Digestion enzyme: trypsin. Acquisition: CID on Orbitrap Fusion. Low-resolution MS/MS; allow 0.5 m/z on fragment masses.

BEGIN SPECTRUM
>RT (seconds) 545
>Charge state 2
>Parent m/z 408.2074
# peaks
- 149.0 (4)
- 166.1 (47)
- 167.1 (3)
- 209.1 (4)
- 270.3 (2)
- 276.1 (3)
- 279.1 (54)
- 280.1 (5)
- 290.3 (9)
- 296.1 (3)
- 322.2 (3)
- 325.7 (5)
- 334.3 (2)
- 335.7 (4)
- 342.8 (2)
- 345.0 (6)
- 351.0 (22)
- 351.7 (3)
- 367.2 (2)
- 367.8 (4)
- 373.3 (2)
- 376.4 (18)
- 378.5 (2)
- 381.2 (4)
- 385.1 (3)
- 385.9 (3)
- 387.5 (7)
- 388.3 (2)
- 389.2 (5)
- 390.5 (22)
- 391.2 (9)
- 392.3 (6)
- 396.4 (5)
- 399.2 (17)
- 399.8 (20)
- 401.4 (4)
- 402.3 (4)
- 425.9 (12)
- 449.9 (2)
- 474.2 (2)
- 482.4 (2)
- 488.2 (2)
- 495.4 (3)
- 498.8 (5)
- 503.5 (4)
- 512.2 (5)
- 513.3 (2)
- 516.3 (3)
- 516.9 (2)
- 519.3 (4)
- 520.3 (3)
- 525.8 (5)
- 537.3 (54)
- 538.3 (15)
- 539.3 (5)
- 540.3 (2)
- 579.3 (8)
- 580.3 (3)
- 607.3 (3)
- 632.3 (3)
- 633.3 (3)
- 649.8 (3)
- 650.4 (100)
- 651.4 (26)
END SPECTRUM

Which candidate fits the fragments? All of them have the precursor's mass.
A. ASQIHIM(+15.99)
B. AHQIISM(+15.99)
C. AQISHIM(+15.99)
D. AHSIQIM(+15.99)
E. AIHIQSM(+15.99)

Option D: AHSIQIM(+15.99). Matched b and y ions: 6 for A, 6 for B, 7 for C, 9 for D and 5 for E.

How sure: highly likely
Fragment assignments: 166.1 (y1+) | 209.1 (b2+) | 279.1 (y2+) | 296.1 (b3+) | 389.2 (y3-H2O+) | 399.2 (precursor-H2O++) | 519.3 (b5-H2O+) | 537.3 (b5+) | 538.3 (b5+ isotope) | 607.3 (y5+) | 632.3 (b6-H2O+) | 650.4 (b6+) | 651.4 (b6+ isotope)